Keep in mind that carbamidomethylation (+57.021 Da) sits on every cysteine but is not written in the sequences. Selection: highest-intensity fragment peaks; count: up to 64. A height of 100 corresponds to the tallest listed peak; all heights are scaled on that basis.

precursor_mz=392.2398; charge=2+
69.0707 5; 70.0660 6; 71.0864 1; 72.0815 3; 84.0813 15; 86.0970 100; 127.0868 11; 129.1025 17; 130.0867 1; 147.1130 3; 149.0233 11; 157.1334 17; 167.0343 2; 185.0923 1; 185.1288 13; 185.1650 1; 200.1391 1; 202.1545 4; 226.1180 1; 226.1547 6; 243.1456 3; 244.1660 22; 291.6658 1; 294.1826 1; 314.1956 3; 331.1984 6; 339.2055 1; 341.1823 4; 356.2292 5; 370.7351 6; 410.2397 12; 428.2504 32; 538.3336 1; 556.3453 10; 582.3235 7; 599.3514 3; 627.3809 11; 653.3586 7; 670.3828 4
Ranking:
  IAK[+43.0058]PSPK [0.75]
  [+43.0058]-IAKPSPK [0.15]
Same sequence; the site is what is uncertain.
Protein: Uncharacterized protein (DPMN_117771, A0A9D4JPL9)
Measured neutral mass: 782.465 Da
Peak identities (first sequence): 147.11 y1, 244.17 y2, 331.20 y3, 428.25 y4, 599.35 y5, 670.38 y6, 185.13 b2, 356.23 b3, 129.10 y1-H2O, 130.09 y1-NH3, 226.15 y2-H2O, 410.24 y4-H2O, 582.32 y5-NH3, 291.67 y5-NH3^2+, 653.36 y6-NH3, 339.21 b3-NH3, 157.13 a2, 185.09 PS internal, 243.15 AK[+43.0058] internal, 70.07 imm P, 84.08 imm K-NH3, 86.10 imm L/I

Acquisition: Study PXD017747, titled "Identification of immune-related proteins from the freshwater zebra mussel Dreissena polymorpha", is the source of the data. The sample was sourced from Dreissena polymorpha. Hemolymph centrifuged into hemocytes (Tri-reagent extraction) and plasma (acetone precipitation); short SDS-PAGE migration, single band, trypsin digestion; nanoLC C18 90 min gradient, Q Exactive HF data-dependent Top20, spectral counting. Digestion was done with trypsin. What were the spectra measured on? Q Exactive HF.